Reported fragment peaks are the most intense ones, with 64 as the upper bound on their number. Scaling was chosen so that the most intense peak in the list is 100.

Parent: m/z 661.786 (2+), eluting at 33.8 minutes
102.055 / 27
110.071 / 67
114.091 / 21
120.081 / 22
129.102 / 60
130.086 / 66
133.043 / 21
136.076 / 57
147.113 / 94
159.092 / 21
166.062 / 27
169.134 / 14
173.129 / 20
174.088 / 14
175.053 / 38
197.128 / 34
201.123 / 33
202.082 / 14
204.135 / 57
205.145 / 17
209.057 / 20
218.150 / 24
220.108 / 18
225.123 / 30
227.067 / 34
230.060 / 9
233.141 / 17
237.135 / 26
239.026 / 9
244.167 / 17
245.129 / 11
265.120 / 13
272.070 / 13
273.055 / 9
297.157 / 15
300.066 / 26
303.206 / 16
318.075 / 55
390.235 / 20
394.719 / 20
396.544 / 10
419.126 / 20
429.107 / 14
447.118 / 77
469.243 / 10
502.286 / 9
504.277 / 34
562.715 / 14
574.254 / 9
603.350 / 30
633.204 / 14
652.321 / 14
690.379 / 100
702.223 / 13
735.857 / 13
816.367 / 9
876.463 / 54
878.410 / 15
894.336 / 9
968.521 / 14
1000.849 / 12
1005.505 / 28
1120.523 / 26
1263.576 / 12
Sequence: (+42.01)-C(+57.02)DEWSVNSVGK - 99%
Chemical formula: C55H83N15O21S
Organism: Homo sapiens
Measured neutral mass: 1321.557 Da
Order not shown by the fragments: none
Explained peaks: 147.11 is y1 | 204.14 is y2 | 303.21 is y3 | 390.24 is y4 | 504.28 is y5 | 603.35 is y6 | 690.38 is y7 | 876.46 is y8 | 1005.51 is y9 | 1120.52 is y10 | 318.08 is b2 | 447.12 is b3 | 633.20 is b4 | 129.10 is y1-H2O | 130.09 is y1-NH3 | 300.07 is b2-H2O | 429.11 is b3-H2O | 702.22 is b5-H2O | 175.05 is a1 | 419.13 is a3 | 174.09 is int(NS-CO) | 202.08 is int(NS) | 102.06 is immonium E | 133.04 is immonium C(cam) | 159.09 is immonium W

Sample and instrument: The sample comes from Homo sapiens. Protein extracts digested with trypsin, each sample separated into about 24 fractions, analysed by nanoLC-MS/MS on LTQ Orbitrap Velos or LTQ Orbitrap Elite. The digestion used trypsin. Dissociation method: HCD.